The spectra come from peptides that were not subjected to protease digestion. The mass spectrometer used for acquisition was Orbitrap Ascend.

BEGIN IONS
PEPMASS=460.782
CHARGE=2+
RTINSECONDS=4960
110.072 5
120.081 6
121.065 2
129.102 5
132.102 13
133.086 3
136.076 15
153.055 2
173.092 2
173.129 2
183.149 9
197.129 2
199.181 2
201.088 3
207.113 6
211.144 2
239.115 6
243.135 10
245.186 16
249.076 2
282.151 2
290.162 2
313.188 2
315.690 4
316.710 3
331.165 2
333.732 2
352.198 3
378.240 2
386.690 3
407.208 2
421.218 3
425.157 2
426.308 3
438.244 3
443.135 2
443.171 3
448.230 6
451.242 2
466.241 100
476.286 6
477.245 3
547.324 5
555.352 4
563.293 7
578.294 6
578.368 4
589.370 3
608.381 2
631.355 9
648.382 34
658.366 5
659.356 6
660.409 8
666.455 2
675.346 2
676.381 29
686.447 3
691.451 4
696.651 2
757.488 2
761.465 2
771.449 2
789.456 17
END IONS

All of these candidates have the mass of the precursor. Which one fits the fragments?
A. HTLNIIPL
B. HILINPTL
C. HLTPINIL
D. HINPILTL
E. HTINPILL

Choice E (HTINPILL). How many b and y ions match? 6 for A, 2 for B, 5 for C, 2 for D and 9 for E.

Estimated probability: 0.99
Annotated peaks: 110.072 (imm H) | 132.102 (y1) | 183.149 (int. PI-CO) | 211.144 (int. PI) | 239.115 (b2) | 245.186 (y2) | 282.151 (b5^2+) | 352.198 (b3) | 438.244 (a4) | 448.230 (b4-H2O) | 466.241 (b4) | 563.293 (b5) | 648.382 (a6) | 658.366 (b6-H2O) | 659.356 (b6-NH3) | 676.381 (b6) | 761.465 (a7) | 771.449 (b7-H2O) | 789.456 (b7)